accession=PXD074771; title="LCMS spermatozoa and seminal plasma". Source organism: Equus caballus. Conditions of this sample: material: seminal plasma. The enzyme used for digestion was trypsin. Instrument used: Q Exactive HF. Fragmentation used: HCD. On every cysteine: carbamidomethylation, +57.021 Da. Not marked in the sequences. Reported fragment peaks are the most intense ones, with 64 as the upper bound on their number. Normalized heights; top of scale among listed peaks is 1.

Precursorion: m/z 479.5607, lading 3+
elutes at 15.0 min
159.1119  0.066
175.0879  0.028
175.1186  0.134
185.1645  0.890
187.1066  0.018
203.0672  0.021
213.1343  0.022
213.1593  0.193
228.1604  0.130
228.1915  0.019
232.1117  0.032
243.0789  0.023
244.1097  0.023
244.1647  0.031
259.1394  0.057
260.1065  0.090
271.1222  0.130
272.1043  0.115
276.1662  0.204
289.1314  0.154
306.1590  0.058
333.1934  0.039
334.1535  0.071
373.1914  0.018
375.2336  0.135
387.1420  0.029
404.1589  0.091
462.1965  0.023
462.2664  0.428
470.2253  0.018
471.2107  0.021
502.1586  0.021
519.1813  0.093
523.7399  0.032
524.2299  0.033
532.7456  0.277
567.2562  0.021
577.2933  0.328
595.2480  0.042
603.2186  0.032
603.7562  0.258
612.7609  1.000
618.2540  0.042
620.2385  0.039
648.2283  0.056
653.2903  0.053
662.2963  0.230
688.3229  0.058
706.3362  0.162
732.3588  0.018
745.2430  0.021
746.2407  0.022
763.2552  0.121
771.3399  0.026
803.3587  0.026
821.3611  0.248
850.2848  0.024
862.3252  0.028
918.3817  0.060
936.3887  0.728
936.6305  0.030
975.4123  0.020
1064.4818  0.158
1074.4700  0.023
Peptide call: LVCKDDEDSVTR, confident
Modified residues: only the fixed ones; Elemental formula: C57H97N17O24S; Explained intensity: 81%; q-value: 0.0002; Source protein: Beta-defensin (A0A3Q2H9R4); Residues: 49-60; Taxon: Equus caballus; Residues whose order the peaks leave open: none
Peak identities:
159.1119	int. SV-CO
175.1186	y1
185.1645	a2
187.1066	int. SV
203.0672	int. DS
213.1593	b2
232.1117	int. VC-CO
259.1394	y2-NH3
260.1065	int. VC
276.1662	y2
289.1314	int. CK
373.1914	b3
375.2336	y3
404.1589	int. CKD
462.2664	y4
523.7399	y9-H2O 2+
524.2299	y9-NH3 2+
532.7456	y9 2+
577.2933	y5
603.7562	y10-H2O 2+
612.7609	y10 2+
653.2903	y11-H2O 2+
662.2963	y11 2+
688.3229	y6-H2O
706.3362	y6
803.3587	y7-H2O
821.3611	y7
918.3817	y8-H2O
936.3887	y8
975.4123	b8
1064.4818	y9